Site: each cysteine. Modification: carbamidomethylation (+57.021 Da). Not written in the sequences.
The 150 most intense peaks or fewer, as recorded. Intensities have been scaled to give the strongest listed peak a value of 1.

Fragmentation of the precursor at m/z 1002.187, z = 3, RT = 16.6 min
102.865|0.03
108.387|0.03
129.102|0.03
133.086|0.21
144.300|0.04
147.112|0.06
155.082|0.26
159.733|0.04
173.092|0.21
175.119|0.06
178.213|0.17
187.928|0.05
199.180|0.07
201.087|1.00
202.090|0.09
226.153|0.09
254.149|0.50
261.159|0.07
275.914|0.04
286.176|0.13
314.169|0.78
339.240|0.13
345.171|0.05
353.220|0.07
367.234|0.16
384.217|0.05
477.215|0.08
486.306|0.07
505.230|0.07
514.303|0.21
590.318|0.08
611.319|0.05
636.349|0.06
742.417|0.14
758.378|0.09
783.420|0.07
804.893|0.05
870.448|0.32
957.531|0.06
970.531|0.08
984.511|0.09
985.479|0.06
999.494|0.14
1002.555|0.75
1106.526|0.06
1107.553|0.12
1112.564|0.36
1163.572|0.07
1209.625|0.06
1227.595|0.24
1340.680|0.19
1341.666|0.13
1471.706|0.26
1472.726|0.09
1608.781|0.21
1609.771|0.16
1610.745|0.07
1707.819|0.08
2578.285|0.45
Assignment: AEIIPGVLFIDEVHMLDIESFSFLNR
Match probability: 0.99
Monoisotopic mass: 3003.5416 Da
Share of listed intensity explained: 66%
Bonds covered: 15 of 25
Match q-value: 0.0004
Neutral mass: 3003.539 Da
Peak identities: y1 (175.119), y5 (636.349), y6 (783.420), y7 (870.448), y8 (999.494), y9 (1112.564), y10 (1227.595), y11 (1340.680), y12 (1471.706), y13 (1608.781), y13++ (804.893), y14 (1707.819), y18++ (1106.526), y22 (2578.285), b2 (201.087), b3 (314.169), a2 (173.092), a3 (286.176), int(PG) (155.082), int(PGV) (254.149), int(LF) (261.159), int(IPGV) (367.234), int(FIDE) (505.230), int(PGVLF) (514.303), b2 isotope (202.090), y13 isotope (1609.771)

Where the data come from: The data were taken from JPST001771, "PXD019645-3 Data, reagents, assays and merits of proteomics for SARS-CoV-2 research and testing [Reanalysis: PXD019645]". Sample conditions: material: cells. Enzyme used for proteolysis: trypsin. MS/MS acquired on Orbitrap Fusion Lumos.